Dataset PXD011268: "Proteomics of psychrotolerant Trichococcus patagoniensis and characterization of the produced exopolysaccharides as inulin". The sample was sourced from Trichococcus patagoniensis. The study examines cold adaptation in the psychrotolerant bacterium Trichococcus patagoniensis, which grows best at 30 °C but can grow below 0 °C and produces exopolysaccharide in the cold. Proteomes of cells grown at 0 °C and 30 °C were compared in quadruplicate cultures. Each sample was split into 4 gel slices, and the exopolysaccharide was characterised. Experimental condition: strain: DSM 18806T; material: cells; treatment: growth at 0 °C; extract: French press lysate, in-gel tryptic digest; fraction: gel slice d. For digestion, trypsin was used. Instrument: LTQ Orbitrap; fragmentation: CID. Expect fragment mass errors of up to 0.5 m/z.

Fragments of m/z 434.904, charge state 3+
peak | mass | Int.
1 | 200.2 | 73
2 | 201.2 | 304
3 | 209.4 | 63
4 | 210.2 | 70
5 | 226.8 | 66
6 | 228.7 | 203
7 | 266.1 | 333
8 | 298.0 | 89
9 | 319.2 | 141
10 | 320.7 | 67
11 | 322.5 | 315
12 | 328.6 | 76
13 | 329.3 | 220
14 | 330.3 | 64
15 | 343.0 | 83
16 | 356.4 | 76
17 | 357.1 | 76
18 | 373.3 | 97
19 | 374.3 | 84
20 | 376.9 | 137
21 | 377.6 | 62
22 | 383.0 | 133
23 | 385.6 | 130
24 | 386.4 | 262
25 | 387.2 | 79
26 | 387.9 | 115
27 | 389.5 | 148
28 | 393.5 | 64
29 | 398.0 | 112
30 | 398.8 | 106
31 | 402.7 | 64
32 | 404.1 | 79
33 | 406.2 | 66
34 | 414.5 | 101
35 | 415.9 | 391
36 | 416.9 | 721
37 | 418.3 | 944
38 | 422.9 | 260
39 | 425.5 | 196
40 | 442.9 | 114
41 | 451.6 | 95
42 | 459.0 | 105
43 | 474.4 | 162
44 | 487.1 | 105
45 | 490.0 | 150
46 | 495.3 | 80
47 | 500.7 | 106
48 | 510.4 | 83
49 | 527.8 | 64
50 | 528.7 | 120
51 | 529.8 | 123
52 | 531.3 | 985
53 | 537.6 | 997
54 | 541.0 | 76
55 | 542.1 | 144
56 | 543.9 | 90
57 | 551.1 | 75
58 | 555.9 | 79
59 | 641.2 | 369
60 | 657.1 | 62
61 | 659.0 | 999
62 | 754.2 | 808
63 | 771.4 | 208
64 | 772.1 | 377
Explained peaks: y3++ = 209.4 | y4 = 531.3 | y4++ = 266.1 | y5++ = 322.5 | y8++ = 487.1 | y9++ = 537.6 | b2 = 228.7 | b6 = 659.0 | b7 = 772.1 | b7++ = 386.4 | b8++ = 442.9 | b7-H2O++ = 377.6
Possible identities: {"DLTTDLLINER": "fairly confident, 95%"}
PTMs: none | Explained intensity: 36% | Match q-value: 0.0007 | Protein: Large ribosomal subunit protein bL17 (rplQ, A0A2T5IP66) | Position in protein: 19-29 | Observed mass: 1301.690 Da